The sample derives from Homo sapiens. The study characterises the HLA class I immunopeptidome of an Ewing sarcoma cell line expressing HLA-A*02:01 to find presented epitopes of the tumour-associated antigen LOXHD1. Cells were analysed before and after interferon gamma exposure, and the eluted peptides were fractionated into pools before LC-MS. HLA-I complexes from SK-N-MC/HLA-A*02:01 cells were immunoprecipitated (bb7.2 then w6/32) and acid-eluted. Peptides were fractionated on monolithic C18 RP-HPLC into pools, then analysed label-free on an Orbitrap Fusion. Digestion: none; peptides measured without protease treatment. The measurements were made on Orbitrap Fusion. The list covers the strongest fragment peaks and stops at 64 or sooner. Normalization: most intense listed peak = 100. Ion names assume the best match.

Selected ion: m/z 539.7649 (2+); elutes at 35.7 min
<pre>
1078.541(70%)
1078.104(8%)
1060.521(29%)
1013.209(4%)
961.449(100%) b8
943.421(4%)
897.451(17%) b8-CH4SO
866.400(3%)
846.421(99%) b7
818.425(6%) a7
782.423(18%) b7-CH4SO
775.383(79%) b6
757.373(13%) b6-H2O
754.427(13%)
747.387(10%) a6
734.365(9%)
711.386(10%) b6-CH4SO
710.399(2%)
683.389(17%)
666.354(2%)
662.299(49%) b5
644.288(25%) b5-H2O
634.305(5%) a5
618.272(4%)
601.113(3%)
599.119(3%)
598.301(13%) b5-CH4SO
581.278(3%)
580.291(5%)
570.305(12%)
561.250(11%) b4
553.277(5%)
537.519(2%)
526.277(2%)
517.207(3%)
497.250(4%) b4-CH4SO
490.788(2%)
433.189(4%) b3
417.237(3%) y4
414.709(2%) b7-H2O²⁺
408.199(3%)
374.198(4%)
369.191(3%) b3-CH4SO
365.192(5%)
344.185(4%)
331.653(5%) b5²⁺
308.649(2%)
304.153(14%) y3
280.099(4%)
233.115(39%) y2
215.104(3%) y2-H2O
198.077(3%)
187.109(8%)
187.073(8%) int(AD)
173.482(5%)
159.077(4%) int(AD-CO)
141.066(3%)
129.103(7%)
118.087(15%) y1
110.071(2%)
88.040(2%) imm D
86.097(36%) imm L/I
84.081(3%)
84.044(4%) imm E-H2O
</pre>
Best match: REM[+15.9949]QTIADV
Confidence in the match: possible
Other possibilities: RM[+15.9949]EQTIADV (unlikely)
The peaks leave doubt about the order of one residue pair.